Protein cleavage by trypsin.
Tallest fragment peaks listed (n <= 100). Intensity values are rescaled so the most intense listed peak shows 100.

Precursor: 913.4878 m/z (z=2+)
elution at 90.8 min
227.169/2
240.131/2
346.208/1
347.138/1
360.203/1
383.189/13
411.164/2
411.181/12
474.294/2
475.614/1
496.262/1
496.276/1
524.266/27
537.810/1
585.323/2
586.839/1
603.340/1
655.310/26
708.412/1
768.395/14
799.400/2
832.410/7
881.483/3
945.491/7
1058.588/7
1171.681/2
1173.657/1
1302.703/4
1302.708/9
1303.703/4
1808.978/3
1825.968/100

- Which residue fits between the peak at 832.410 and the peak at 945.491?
  It works out to 113.081, which fits leucine or isoleucine (L/I) (residue mass 113.084).

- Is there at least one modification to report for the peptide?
  Yes. Reportable: cyclisation to pyroglutamate on the N-terminus.

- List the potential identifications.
  (-17.03)-QADIIMILINDEKQAK
Match confidence: 99%

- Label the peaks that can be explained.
  346.208 (y(3)+ +QAK), 474.294 (y(4)+ +K), 603.340 (y(5)+ +E), 832.410 (y(7)+ +ND), 945.491 (y(8)+ +I), 1058.588 (y(9)+ +L), 1171.681 (y(10)+ +I), 1302.708 (y(11)+ +M), 708.412 (y(12)++ +I), 411.181 (b(4)+), 524.266 (b(5)+ +I), 655.310 (b(6)+ +M), 768.395 (b(7)+ +I), 881.483 (b(8)+ +L), 383.189 (a(4)+), 496.276 (a(5)+), 1825.968 (precursor+), 1303.703 (y(11)+ isotope)

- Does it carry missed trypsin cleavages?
  The enzyme failed to cut after K13, giving a count of 1.